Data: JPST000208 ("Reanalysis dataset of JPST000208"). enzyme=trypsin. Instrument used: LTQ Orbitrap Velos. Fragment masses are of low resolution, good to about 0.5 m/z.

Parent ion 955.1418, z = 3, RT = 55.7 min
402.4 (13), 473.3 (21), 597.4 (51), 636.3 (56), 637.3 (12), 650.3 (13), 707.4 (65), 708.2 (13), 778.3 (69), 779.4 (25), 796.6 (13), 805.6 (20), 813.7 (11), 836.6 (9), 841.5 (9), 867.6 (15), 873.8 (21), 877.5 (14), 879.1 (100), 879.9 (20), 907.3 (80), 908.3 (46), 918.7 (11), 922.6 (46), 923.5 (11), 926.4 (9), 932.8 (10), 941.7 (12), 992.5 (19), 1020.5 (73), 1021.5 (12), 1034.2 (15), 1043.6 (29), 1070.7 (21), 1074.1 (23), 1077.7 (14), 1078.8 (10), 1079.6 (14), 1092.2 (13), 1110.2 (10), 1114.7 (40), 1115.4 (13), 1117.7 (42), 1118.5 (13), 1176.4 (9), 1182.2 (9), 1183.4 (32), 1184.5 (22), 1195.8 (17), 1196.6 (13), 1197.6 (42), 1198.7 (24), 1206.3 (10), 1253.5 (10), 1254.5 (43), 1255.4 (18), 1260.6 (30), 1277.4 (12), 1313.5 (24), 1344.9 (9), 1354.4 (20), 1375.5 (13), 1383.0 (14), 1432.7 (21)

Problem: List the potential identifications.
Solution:
* LDGALC[Carbamidomethyl]SYTEKDKQAYLEAAYAAGVR (almost certain, 99%)

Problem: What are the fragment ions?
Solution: 402.4 y4 | 473.3 y5 | 636.3 y6 | 637.3 y6 M+1 | 707.4 y7 | 708.2 y7 M+1 | 778.3 y8 | 779.4 y8 M+1 | 805.6 b14^2 | 813.7 y15^2 | 836.6 y22^3 | 877.5 y16^2 | 879.1 y24^3 | 907.3 y9 | 908.3 y9 M+1 | 922.6 b16^2 | 992.5 y18^2 | 1020.5 y10 | 1021.5 y10 M+1 | 1043.6 b18^2 | 1074.1 y19^2 | 1114.7 b20^2 | 1117.7 y20^2 | 1183.4 y11 | 1184.5 y11 M+1 | 1197.6 y21^2 | 1254.5 y12 | 1255.4 y12 M+1 | 1344.9 b25^2 | 1375.5 y25^2